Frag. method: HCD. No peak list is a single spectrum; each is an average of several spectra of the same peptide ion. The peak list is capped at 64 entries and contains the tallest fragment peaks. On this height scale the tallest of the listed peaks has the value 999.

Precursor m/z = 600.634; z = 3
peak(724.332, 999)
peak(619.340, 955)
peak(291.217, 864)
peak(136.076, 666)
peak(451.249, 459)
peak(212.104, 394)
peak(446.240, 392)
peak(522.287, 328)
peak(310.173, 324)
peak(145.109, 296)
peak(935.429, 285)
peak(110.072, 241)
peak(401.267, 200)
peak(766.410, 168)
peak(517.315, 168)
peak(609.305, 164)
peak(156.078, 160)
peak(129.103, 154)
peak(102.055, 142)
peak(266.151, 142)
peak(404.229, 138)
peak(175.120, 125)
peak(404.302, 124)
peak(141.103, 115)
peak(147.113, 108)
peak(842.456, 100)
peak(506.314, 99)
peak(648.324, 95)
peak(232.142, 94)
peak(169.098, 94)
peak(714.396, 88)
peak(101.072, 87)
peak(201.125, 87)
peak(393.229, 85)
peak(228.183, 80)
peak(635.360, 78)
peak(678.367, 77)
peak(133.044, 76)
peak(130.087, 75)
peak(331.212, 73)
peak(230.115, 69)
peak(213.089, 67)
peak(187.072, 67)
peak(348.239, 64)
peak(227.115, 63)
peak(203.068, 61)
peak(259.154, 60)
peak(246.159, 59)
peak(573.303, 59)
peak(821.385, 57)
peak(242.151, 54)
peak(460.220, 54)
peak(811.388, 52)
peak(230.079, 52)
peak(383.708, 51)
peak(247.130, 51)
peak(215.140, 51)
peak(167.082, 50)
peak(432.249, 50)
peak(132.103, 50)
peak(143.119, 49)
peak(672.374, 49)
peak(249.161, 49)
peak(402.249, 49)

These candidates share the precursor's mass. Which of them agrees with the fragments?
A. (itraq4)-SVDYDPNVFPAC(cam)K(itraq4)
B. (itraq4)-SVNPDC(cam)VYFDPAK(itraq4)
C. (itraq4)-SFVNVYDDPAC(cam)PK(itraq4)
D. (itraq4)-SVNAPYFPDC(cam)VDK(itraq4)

A

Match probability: 99%
Explained peaks: y1 at 291.22, y2 at 451.25, y3 at 522.29, y4 at 619.34, y4(2+) at 310.17, y5 at 766.41, y5(2+) at 383.71, b1 at 232.14, b2 at 331.21, b3 at 446.24, b4 at 609.31, b5 at 724.33, b6 at 821.39, b7 at 935.43, internal-PA-CO at 141.10, internal-PA at 169.10, internal-PN at 212.10, internal-DP at 213.09, imm C(cam) at 133.04, imm Y at 136.08, tag ion at 145.11